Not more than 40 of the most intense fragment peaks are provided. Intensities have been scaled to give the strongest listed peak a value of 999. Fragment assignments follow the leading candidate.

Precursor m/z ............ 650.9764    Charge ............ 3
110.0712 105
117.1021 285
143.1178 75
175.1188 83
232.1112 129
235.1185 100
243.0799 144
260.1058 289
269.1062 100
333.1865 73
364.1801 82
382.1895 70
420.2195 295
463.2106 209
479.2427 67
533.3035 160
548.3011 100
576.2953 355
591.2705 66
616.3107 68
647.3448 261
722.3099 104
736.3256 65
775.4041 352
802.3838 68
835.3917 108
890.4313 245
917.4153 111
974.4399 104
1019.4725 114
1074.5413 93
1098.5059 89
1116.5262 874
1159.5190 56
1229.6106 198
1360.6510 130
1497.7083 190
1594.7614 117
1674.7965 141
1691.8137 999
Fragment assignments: y1+ +R 175.1188 | y3+ +SA 333.1865 | y4+ +S 420.2195 | y5+ +L 533.3035 | y6+ +N 647.3448 | y8+ +GA 775.4041 | y9+ +D 890.4313 | y10+ +E 1019.4725 | y11+ +P 1116.5262 | y12+ +L 1229.6106 | y13+ +M 1360.6510 | y14+ +H 1497.7083 | y15+ +P 1594.7614 | y16+ +P 1691.8137 | b2+ +VC(+57.02) 260.1058 | b5+ +PPH 591.2705 | b6+ +M 722.3099 | b7+ +L 835.3917 | y11-H2O+ 1098.5059 | y16-NH3+ 1674.7965 | y17-H2O++ 917.4153 | a2+ 232.1112 | internal PH 235.1185 | internal HM 269.1062 | internal HML 382.1895 | internal PPHM 463.2106 | internal PHML 479.2427 | internal PPHML 576.2953 | immonium H 110.0712
Peptide matches:
- VC(+57.02)PPHMLPEDGANLSSAR	high
Monoisotopic mass: 1949.9088 Da
Error: -0.7 ppm
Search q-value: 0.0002
Order not shown by the fragments: V1-C2, G11-A12, S16-A17

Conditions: Sample conditions: material: cells. Cleaved with trypsin. Measured on Orbitrap Fusion Lumos.